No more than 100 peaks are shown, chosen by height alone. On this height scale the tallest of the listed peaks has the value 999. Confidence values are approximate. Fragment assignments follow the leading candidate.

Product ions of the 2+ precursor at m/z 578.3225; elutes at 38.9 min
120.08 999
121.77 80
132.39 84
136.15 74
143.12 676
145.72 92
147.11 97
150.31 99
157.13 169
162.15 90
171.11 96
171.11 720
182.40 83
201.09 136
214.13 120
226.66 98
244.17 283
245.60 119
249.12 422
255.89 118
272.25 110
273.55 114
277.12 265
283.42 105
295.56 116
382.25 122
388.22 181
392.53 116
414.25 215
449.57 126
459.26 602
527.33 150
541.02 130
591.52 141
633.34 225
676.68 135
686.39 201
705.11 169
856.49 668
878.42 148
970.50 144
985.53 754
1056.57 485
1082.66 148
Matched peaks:
mz,ion
147.11,y1
244.17,y2
388.22,y4
459.26,y5
686.39,y7
856.49,y9
985.53,y10
1056.57,y11
171.11,b2
143.12,a2
201.09,internal AE
Possible sequences:
1. VAEGLNLAGSPK, probability 99%
Modified residues: none
Chemical formula: C50H86N14O17
Calculated monoisotopic mass: 1154.6295 Da
Cleavages seen: 8 of 11
From protein: Pilus assembly protein (THSYN_26595, A0A2K8UF33)
Measured neutral mass: 1154.630 Da
Stretches of unproven order: G4-L5, N6-L7, G9-S10

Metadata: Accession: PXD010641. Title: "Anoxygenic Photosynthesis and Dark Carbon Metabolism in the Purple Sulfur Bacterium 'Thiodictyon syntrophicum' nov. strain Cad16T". This one is from Candidatus Thiodictyon syntrophicum str. Cad16. Sample details: strain: Cad16T; genome: GCA_002813775.1; material: cells from in situ dialysis bag culture; medium: autotrophic Pfennig's medium II; setting: Lake Cadagno chemocline, in situ. Digest: trypsin. Precursors were fragmented using HCD; instrument: Q Exactive.